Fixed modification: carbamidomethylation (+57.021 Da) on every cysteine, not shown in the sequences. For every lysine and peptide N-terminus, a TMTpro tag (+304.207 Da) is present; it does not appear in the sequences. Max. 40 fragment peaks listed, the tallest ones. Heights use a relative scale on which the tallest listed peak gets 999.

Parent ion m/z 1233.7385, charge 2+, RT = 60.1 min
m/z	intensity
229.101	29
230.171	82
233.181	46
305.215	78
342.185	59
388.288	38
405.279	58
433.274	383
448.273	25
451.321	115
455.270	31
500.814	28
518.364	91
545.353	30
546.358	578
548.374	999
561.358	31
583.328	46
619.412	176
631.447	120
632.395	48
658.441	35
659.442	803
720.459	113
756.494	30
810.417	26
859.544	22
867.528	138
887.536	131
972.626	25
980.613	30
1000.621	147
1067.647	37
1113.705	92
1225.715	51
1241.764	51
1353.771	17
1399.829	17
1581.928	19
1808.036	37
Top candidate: QLLPMLLQGTSIFTAPK [0.99]
Elemental formula: C102[13C]14H194N22[15N]4O29S
Mass error: +1.9 ppm
Explained intensity: 92%
Bonds covered: 15 of 16
Organism: Homo sapiens
Residues the ladder does not order: G9-T10
Peak annotations:
229.101	29	int PM
230.171	82	unassigned
233.181	46	unassigned
305.215	78	cleaved tag
342.185	59	int LPM
388.288	38	unassigned
405.279	58	a(1)
433.274	383	b(1)
448.273	25	unassigned
451.321	115	y(1)
455.270	31	int LLPM
500.814	28	unassigned
518.364	91	a(2)
545.353	30	unassigned
546.358	578	b(2)
548.374	999	y(2)
561.358	31	unassigned
583.328	46	int PMLLQ
619.412	176	y(3)
631.447	120	a(3)
632.395	48	unassigned
658.441	35	unassigned
659.442	803	b(3)
720.459	113	y(4)
756.494	30	b(4)
810.417	26	unassigned
859.544	22	a(5)
867.528	138	y(5)
887.536	131	b(5)
972.626	25	a(6)
980.613	30	y(6)
1000.621	147	b(6)
1067.647	37	y(7)
1113.705	92	b(7)
1225.715	51	y(9)
1241.764	51	b(8)
1353.771	17	y(10)
1399.829	17	b(10)
1581.928	19	b(12)-H2O
1808.036	37	y(14)

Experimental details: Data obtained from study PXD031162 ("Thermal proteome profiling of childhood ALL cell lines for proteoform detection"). Sampled organism(s): Homo sapiens. Experimental condition: material: cells; health: childhood B cell precursor acute lymphoblastic leukemia; extract: soluble protein after heat treatment; fraction: 56. Peptides were generated by digestion with trypsin. Acquired on Q Exactive HF with HCD.